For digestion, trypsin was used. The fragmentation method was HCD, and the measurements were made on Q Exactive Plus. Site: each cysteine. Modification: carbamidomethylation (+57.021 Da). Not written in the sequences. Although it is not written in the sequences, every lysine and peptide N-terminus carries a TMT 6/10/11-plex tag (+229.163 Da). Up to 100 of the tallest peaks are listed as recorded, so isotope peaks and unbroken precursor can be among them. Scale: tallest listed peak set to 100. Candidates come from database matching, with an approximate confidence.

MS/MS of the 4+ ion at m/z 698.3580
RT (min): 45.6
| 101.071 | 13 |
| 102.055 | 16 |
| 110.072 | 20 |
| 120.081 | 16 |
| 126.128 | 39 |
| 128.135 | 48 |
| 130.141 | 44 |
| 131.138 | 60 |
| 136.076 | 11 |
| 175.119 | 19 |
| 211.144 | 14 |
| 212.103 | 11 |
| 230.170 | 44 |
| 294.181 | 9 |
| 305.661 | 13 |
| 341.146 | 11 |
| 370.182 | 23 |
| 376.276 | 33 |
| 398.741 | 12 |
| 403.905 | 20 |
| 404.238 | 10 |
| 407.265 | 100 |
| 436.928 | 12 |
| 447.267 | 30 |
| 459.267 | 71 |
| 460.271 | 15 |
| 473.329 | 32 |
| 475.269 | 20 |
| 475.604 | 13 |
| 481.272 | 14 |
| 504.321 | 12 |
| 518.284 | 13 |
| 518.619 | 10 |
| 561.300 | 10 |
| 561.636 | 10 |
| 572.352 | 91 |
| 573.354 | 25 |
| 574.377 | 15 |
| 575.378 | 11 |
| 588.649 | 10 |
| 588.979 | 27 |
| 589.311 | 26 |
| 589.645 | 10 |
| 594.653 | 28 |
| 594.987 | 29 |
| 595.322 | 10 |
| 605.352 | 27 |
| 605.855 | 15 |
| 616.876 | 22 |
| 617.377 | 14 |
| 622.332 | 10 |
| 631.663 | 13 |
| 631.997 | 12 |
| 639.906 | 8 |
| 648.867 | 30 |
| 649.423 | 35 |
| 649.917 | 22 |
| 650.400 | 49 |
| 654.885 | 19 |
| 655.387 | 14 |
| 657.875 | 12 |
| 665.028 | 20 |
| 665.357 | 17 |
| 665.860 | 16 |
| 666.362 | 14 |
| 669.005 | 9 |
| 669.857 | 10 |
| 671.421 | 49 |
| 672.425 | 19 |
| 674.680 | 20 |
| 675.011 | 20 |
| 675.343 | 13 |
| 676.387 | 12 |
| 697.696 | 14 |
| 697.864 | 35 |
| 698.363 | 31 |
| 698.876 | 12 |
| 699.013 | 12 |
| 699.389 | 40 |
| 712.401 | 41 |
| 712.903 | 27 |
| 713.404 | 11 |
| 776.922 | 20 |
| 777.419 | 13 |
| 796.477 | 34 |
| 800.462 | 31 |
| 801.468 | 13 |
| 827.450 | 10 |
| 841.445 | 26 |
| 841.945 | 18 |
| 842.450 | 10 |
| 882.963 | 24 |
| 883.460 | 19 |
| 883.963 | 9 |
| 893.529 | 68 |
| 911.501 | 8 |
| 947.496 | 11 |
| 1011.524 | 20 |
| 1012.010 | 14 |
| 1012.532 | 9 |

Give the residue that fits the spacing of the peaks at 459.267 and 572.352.
The step is 113.085; leucine or isoleucine (L/I) has residue mass 113.084 and matches it.

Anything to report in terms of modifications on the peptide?
Yes, the peptide carries phosphorylation on T11.

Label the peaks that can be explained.
572.352 (y5); 459.267 (y4); 131.138 (reporter ion); 671.421 (y6); 128.135 (reporter ion); 130.141 (reporter ion); 230.170 (cleaved tag); 712.401 (b8^2+); 126.128 (reporter ion); 800.462 (y7); 712.903 (b8^2+ 13C); 605.352 (b6^2+); 841.445 (b10^2+); 573.354 (y5 13C); 882.963 (b11-H3PO4^2+); 370.182 (b4^2+); 475.269 (b8^3+); 110.072 (Imm-H); 403.905 (b6^3+); 776.922 (b9^2+); 672.425 (y6 13C); 175.119 (y1); 654.885 (b7^2+); 883.460 (b11-H3PO4^2+ 13C); 841.945 (b10^2+ 13C); 102.055 (Imm-E); 460.271 (y4 13C); 605.855 (b6^2+ 13C); 481.272 (b2); 655.387 (b7^2+ 13C); 475.604 (b8^3+ 13C); 801.468 (y7 13C); 305.661 (b3^2+); 518.284 (b9^3+); 101.071 (Imm-Q); 777.419 (b9^2+ 13C); 436.928 (b7^3+); 713.404 (b8^2+ 13C2); 518.619 (b9^3+ 13C); 561.636 (b10^3+ 13C); 842.450 (b10^2+ 13C2); 561.300 (b10^3+); 404.238 (b6^3+ 13C); 883.963 (b11-H3PO4^2+ 13C2); 911.501 (y8-NH3)

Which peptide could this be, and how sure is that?
NHEELKVDEET(ph)QEVLGNLR
How sure: near certain

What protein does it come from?
45 kDa calcium-binding protein (Sdf4, Q61112), residues 182 to 200.